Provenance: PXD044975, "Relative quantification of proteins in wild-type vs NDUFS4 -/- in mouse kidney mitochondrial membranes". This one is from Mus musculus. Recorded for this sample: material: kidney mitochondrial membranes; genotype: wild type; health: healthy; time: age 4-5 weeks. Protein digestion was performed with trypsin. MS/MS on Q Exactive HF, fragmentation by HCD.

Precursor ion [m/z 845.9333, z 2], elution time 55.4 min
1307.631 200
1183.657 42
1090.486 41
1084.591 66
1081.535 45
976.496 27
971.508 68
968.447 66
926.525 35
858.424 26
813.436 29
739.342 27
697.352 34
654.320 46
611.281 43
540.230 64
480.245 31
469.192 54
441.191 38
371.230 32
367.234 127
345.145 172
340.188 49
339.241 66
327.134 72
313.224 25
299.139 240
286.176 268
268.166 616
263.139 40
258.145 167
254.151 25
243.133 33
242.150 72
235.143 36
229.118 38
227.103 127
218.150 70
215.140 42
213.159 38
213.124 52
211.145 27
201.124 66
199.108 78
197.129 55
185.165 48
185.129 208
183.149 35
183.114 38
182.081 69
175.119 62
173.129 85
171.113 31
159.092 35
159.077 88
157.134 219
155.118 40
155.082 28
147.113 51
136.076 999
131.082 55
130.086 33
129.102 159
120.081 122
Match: SAVLEDDKLLVYYY
Reliability: 99%
Monoisotopic mass: 1689.8502 Da
Observed mass: 1689.852 Da
Specificity: one end was not made by the enzyme
Stretches of unproven order: S1-A2, E5-K8
Peak assignments:
182.081,y1 +Y
345.145,y2 +Y
159.077,b2 +SA
258.145,b3 +V
371.230,b4 +L
858.424,b8
971.508,b9 +L
1084.591,b10 +L
1183.657,b11 +V
327.134,y2-18
131.082,a2
136.076,Y immonium